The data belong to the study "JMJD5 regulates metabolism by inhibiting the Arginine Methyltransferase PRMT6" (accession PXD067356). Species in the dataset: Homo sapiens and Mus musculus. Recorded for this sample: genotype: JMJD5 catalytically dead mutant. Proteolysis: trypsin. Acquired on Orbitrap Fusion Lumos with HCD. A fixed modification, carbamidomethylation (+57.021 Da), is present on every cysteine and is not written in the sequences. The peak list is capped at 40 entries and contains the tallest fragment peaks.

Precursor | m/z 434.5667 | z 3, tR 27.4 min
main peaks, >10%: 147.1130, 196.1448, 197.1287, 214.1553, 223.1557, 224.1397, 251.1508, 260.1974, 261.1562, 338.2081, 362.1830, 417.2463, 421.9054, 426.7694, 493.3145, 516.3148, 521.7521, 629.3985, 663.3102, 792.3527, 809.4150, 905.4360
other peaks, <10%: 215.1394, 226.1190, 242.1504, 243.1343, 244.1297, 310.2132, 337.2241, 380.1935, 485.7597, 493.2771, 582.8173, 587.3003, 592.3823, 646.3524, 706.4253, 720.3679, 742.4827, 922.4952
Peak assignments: {"y1": 147.1130, "a2": 223.1557, "b2": 251.1508, "y2": 260.1974, "b3-H2O": 362.1830, "b3": 380.1935, "b4": 493.2771, "b8++": 521.7521, "y9++": 582.8173, "y5": 646.3524, "y6": 809.4150, "y7": 922.4952}
What it could be:
#1 HLELYDRDLK 0.98
Elemental formula: C58H92N16O18
Mass error: +0.6 ppm
Matched intensity: 32%
Bonds covered: 7 of 9
Protein: U3 small nucleolar RNA-associated protein 15 homolog (UTP15, Q8TED0)
Position in protein: 360-369
Observed mass: 1300.678 Da